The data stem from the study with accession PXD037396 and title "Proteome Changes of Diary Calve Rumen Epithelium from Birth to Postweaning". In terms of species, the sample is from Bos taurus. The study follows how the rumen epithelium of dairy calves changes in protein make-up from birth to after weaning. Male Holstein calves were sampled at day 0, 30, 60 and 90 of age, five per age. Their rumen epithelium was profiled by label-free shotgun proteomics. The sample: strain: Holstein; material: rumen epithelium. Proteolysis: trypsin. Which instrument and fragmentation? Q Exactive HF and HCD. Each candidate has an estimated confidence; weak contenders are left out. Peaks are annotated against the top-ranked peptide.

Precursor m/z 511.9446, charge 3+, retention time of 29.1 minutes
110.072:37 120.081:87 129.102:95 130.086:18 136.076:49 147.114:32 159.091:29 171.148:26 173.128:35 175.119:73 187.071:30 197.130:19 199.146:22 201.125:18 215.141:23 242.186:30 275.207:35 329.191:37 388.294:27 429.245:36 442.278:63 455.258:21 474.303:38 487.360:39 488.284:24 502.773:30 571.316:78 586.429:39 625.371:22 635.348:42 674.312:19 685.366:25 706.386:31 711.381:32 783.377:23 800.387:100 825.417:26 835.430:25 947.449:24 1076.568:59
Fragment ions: 175.119 y1, 474.303 y4, 1076.568 y10, 201.125 b2, 173.128 a2, 136.076 imm(Y)
Matches:
#1 ISEKPGADYVLSVR (prob. 80%)
Looks chimeric with: RATLENDFVVLKK, charge 3, m/z 511.63; its peaks: 147.114 y1, 275.207 y2, 329.191 b3, 388.294 y3, 442.278 b4, 487.360 y4, 571.316 b5, 586.429 y5, 685.366 b6, 800.387 b7